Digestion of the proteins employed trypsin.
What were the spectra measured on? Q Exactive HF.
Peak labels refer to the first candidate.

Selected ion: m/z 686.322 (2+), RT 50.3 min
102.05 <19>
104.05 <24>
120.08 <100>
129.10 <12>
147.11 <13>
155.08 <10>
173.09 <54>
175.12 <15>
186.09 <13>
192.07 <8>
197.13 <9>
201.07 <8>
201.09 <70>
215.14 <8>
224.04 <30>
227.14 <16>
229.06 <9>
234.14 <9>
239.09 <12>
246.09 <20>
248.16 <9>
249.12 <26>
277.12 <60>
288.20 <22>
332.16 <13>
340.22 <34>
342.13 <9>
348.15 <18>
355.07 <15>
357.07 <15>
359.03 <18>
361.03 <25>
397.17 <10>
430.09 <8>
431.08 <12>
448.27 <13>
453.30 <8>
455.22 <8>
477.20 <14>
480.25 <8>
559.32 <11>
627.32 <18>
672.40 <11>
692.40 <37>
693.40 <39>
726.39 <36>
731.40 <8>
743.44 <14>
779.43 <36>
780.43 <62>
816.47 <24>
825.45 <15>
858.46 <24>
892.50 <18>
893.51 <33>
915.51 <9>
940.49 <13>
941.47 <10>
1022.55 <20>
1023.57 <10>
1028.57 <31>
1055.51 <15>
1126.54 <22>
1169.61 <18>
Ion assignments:
  175.12 y1+ +R
  480.25 y4+ +SFA
  627.32 y5+ +F
  726.39 y6+ +V
  825.45 y7+ +V
  940.49 y8+ +D
  1055.51 y9+ +D
  1126.54 y10+ +A
  246.09 b2+ +MN
  229.06 b2-NH3+
  104.05 Imm-M
  120.08 Imm-F
First choice: MNADDVVFSFAR
Confidence in the match: 99%
PTMs: none | Formula: C60H90N16O19S | Calculated monoisotopic mass: 1370.6289 Da | Bond coverage: 8 of 11
Likely interfering peptide: AEFEISPFSLTK, 2+, precursor 684.86. Ions: y1+ 147.11, b2+ 201.09, y2+ 248.16, b3+ 348.15, b4+ 477.20, y6+ 692.40, y7+ 779.43